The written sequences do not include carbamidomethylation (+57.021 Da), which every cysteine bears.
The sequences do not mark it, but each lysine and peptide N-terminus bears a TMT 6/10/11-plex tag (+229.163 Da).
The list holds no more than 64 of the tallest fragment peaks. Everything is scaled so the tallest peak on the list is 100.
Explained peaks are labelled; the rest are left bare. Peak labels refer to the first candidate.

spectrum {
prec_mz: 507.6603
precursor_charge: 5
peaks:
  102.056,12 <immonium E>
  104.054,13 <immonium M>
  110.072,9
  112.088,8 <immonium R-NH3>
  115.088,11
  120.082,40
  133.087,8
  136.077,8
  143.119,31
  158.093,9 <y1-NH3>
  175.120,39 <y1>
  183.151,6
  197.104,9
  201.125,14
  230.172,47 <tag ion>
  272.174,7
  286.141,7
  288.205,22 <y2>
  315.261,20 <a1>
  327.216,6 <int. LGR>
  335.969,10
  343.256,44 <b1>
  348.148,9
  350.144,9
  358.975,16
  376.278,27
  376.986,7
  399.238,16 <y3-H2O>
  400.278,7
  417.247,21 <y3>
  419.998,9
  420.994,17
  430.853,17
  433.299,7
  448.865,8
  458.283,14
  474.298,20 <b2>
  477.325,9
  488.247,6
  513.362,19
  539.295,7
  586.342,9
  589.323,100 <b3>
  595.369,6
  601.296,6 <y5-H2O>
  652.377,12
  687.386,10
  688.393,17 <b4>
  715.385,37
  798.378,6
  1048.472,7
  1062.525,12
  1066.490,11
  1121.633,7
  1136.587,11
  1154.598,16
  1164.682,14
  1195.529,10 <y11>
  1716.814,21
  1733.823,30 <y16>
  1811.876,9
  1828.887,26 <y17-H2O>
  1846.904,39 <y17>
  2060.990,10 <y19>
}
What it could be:
- IMDVLGRPIDEAGPIASDELR with a calcium ion in place of two protons (+37.947 Da); the site is not settled | 0.40

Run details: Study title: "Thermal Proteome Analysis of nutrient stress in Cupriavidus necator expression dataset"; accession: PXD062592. The analysed material came from Cupriavidus necator H16. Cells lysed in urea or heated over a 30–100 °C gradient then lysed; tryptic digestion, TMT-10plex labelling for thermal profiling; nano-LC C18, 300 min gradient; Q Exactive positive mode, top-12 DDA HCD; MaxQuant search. Experimental condition: strain: H16; material: cells. The peptides come from proteins digested with trypsin. What were the spectra measured on? Q Exactive. The peak lists were processed by MaxQuant, which moves fragments of known charge to their 1+ m/z.